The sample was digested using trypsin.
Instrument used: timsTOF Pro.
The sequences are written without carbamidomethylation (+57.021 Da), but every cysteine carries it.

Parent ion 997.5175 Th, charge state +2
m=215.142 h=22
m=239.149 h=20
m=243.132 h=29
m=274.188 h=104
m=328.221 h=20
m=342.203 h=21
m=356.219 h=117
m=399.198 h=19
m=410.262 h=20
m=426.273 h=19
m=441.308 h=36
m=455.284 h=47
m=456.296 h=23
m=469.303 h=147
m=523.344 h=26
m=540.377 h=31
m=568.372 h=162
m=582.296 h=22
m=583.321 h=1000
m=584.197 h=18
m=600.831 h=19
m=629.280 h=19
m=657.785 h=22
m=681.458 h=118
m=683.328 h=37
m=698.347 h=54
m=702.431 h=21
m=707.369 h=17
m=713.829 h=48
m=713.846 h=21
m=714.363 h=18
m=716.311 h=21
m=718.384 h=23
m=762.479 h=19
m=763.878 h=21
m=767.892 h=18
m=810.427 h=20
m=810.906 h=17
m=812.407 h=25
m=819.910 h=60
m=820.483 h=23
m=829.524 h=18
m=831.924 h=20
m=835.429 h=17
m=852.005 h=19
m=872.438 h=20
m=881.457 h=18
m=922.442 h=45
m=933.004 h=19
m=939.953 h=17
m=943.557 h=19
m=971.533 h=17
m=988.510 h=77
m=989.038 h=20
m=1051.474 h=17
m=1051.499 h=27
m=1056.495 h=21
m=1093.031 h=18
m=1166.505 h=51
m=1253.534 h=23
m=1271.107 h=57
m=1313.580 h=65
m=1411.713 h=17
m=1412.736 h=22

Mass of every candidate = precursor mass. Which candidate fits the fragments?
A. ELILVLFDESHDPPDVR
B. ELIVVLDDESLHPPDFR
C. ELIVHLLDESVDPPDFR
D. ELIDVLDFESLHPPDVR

The peptide is ELILVLFDESHDPPDVR (A).

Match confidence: 99%
Ion assignments:
ion	m/z
a2	215.14
b2	243.13
y2	274.19
a3	328.22
b3	356.22
a4	441.31
b4	469.30
a5	540.38
b5	568.37
y5	583.32
b6	681.46
y6	698.35
y12 2+	713.83
y14-H2O 2+	810.91
y14 2+	819.91
y8	922.44
y16 2+	933.00
b8	943.56
parent-H2O 2+	988.51
y9	1051.47
y10	1166.51
y11	1313.58
b12	1411.71